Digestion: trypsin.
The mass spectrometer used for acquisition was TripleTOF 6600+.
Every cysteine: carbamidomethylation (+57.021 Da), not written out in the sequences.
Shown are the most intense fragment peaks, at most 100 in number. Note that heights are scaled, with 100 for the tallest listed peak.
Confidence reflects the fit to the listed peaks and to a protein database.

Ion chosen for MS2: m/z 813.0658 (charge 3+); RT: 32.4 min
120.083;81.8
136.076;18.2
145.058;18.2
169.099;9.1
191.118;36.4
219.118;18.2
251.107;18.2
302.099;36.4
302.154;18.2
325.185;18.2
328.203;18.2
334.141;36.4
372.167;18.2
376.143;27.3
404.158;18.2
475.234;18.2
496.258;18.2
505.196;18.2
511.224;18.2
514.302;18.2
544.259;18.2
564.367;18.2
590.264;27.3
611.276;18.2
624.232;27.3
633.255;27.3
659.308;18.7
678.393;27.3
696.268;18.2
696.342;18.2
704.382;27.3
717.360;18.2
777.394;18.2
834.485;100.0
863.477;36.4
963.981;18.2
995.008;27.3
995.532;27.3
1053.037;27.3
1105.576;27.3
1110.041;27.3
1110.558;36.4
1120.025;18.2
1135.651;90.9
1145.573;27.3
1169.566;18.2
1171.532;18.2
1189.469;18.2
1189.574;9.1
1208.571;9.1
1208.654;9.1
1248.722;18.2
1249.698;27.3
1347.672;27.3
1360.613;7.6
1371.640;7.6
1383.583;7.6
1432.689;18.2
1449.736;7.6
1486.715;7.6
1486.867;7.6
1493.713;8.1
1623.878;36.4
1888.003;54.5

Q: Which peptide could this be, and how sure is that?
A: FADDTYTPDYISTIGVDFKIR (firm, 99%)

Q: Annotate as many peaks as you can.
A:
834.485  y7
1135.651  y10
120.083  imm. F
1888.003  y16
191.118  a2
302.099  internal ADD
334.141  b3
1623.878  y14
1145.573  y20++
678.393  y5
995.008  y17++
1110.041  y19++
136.076  imm. Y
1189.469  b10
1248.722  y11

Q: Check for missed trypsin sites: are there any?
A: The number of missed sites is 1: after K19.